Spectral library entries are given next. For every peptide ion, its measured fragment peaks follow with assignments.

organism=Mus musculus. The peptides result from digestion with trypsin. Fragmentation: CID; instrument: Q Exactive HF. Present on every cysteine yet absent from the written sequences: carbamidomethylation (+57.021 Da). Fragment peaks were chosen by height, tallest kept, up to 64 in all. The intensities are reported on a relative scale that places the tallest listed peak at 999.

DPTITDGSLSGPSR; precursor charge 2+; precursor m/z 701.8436
1. 252.094  30
2. 296.126  223 "b3-H2O"
3. 314.136  213 "b3"
4. 359.204  36 "y3"
5. 391.199  51
6. 409.206  144 "b4-H2O"
7. 413.205  33
8. 427.219  164 "b4"
9. 485.242  41 "y5-H2O"
10. 488.738  27 "y10 2+"
11. 489.242  51
12. 503.254  188 "y5"
13. 510.255  31 "b5-H2O"
14. 524.260  29
15. 528.269  64 "b5"
16. 529.268  132
17. 538.749  55
18. 553.249  44
19. 560.239  30
20. 568.935  28
21. 586.798  155 "y12-H2O 2+"
22. 597.270  30
23. 616.344  75 "y6"
24. 618.294  32
25. 622.310  30
26. 643.289  30 "b6"
27. 644.293  100
28. 644.333  30 "y13 2+"
29. 645.332  90
30. 646.677  78
31. 649.323  39
32. 667.839  44
33. 669.342  37
34. 671.343  35
35. 673.043  37
36. 676.365  31
37. 685.367  29 "y7-H2O"
38. 686.837  37
39. 697.010  28
40. 757.339  29
41. 760.402  182 "y8"
42. 787.340  36 "b8"
43. 845.450  30
44. 847.421  29
45. 853.455  76
46. 861.105  29
47. 875.424  463 "y9"
48. 883.412  32
49. 888.455  27
50. 900.429  48 "b9"
51. 942.445  37
52. 958.457  55 "y10-H2O"
53. 976.472  999 "y10"
54. 976.509  46
55. 1089.559  218 "y11"
56. 1104.999  27
57. 1173.594  93 "y12-NH3"
58. 1269.652  80 "y13-H2O"
59. 1289.560  70
60. 1384.671  125
61. 1385.627  68
62. 1402.770  170
63. 1403.671  486
64. 1403.683  520
Probability correct: 99%

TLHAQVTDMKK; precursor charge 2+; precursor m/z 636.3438
1. 244.162  56
2. 265.120  30
3. 291.199  29
4. 352.199  50 "b3"
5. 364.131  38
6. 373.180  33
7. 381.172  33
8. 421.259  30
9. 428.244  56
10. 450.242  32
11. 471.750  35
12. 484.203  38
13. 503.231  59
14. 522.199  29
15. 529.277  201 "y9 2+"
16. 529.293  54
17. 534.771  37
18. 539.782  50
19. 541.292  28
20. 541.739  29
21. 550.304  28
22. 550.334  32
23. 551.290  30 "b5"
24. 553.322  37
25. 570.287  28
26. 572.295  38
27. 572.797  57
28. 585.826  33 "y10 2+"
29. 590.813  36
30. 594.303  112
31. 597.312  55
32. 607.800  29
33. 614.827  53
34. 618.341  35
35. 622.320  30 "y5"
36. 627.846  82
37. 627.865  43
38. 628.336  64
39. 644.271  37
40. 648.311  37
41. 651.359  46
42. 652.374  44
43. 656.333  29
44. 663.354  31
45. 670.409  29
46. 721.388  71 "y6"
47. 728.346  37
48. 740.410  34
49. 746.369  46
50. 765.391  29
51. 784.354  40
52. 807.294  32
53. 845.442  195
54. 849.453  63 "y7"
55. 860.484  130
56. 866.440  66 "b8"
57. 867.374  28
58. 920.487  213 "y8"
59. 933.470  39
60. 960.472  28
61. 997.477  28 "b9"
62. 1057.543  86 "y9"
63. 1196.681  100
64. 1271.678  999 "p"
Probability correct: 99%

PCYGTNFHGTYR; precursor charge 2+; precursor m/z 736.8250
1. 230.098  14 "a2"
2. 258.089  18 "b2"
3. 296.105  12
4. 330.146  13
5. 337.127  16
6. 338.183  14 "y2"
7. 374.238  12
8. 421.156  48 "b3"
9. 496.252  67 "y4"
10. 498.735  13
11. 500.209  15
12. 526.750  20 "y9 2+"
13. 552.234  13
14. 561.208  33 "b5-H2O"
15. 597.796  12
16. 599.768  15 "y10-NH3 2+"
17. 608.284  41 "y10 2+"
18. 611.983  13
19. 613.279  13
20. 633.308  78 "y5"
21. 679.294  21 "y11-H2O 2+"
22. 679.847  17
23. 682.823  12
24. 691.318  22
25. 692.822  16
26. 693.267  18 "b6"
27. 704.826  15
28. 714.313  17
29. 714.350  26
30. 715.812  16
31. 727.380  18
32. 742.338  12
33. 759.413  12
34. 780.379  90 "y6"
35. 797.359  12
36. 810.474  20
37. 818.399  13
38. 823.312  19 "b7-NH3"
39. 827.443  20
40. 838.646  13
41. 840.343  12 "b7"
42. 848.490  13
43. 852.438  12
44. 860.965  13
45. 864.398  14
46. 877.398  14 "y7-NH3"
47. 894.416  19 "y7"
48. 895.423  23
49. 978.400  15
50. 992.497  18
51. 995.466  39 "y8"
52. 1052.492  145 "y9"
53. 1135.611  14
54. 1197.534  24 "y10-H2O"
55. 1215.558  49 "y10"
56. 1216.555  84
57. 1293.573  23
58. 1375.592  154 "y11"
59. 1437.604  38
60. 1454.626  114
61. 1471.760  107
62. 1472.642  999 "p"
63. 1473.733  69
64. 1474.776  47
Probability correct: 99%

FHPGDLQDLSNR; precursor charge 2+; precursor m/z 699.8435
1. 224.117  24
2. 257.140  31 "a2"
3. 268.108  110
4. 272.133  17 "y2-NH3"
5. 285.133  354 "b2"
6. 286.144  24
7. 288.202  18
8. 381.147  21
9. 398.721  23
10. 401.223  23
11. 424.261  18
12. 452.238  23
13. 477.253  26
14. 489.279  31 "y4"
15. 490.276  24
16. 511.250  22 "internal PGDLQ"
17. 521.754  19
18. 557.253  33
19. 561.771  19
20. 578.808  19
21. 581.260  26
22. 588.317  18
23. 603.240  19
24. 604.309  25 "y5"
25. 609.203  22
26. 621.310  20
27. 626.304  26 "y11 2+"
28. 626.807  36 "y11 2+ isotope"
29. 644.346  19
30. 661.356  40
31. 675.842  38
32. 687.989  23
33. 688.599  18
34. 693.347  20
35. 694.337  22
36. 695.865  17
37. 750.413  18
38. 767.355  25
39. 774.440  19
40. 789.737  20
41. 795.377  20 "b7"
42. 824.381  18
43. 831.473  34
44. 835.178  19
45. 839.430  19
46. 839.777  19
47. 845.460  28 "y7"
48. 869.442  22
49. 872.425  19
50. 895.936  17
51. 896.411  25
52. 910.408  19 "b8"
53. 960.478  20 "y8"
54. 962.431  22
55. 983.018  20
56. 998.514  65
57. 1017.492  43 "y9"
58. 1074.549  17
59. 1075.548  20
60. 1114.555  881 "y10"
61. 1302.688  54
62. 1380.655  52
63. 1398.629  154
64. 1398.679  999 "p"
Probability correct: 99%